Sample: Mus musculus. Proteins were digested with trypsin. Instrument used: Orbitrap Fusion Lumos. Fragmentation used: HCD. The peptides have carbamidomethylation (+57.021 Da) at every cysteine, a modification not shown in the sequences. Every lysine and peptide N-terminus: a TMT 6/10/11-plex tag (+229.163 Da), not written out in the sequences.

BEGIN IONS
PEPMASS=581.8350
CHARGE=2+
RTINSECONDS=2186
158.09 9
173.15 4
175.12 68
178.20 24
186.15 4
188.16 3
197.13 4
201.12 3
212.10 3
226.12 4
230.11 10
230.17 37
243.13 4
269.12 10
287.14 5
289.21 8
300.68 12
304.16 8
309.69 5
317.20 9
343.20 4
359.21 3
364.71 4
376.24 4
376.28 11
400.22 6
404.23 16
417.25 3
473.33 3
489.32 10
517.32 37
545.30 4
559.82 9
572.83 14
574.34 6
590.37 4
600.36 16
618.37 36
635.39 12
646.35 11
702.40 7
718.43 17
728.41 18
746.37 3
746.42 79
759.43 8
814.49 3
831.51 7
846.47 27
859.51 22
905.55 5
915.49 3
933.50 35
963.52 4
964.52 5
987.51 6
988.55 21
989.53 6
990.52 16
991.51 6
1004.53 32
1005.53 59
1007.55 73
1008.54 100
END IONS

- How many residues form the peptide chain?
  It contains 8 residues.

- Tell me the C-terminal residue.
  Arginine, R.

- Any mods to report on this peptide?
  Negative.

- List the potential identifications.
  {"SSITQIER": "almost certain, 99%"}

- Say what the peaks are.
  m/z 158.09: y1-NH3
m/z 175.12: y1
m/z 201.12: internal-SI
m/z 212.10: internal-TQ-H2O
m/z 230.11: internal-TQ
m/z 230.17: tag ion
m/z 243.13: internal-IE
m/z 287.14: y2-NH3
m/z 289.21: a1
m/z 304.16: y2
m/z 317.20: b1
m/z 343.20: internal-ITQ
m/z 376.24: a2
m/z 400.22: y3-NH3
m/z 404.23: b2
m/z 417.25: y3
m/z 489.32: a3
m/z 517.32: b3
m/z 545.30: y4
m/z 572.83: prec-H2O 2+
m/z 590.37: a4
m/z 600.36: b4-H2O
m/z 618.37: b4
m/z 646.35: y5
m/z 718.43: a5
m/z 728.41: b5-H2O
m/z 746.42: b5
m/z 759.43: y6
m/z 831.51: a6
m/z 846.47: y7
m/z 859.51: b6
m/z 988.55: b7

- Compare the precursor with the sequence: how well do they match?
  Taking 581.8351 as the calculated m/z, the error equals -0.2 ppm.

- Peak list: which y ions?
  y1, y2, y3, y4, y5, y6 and y7.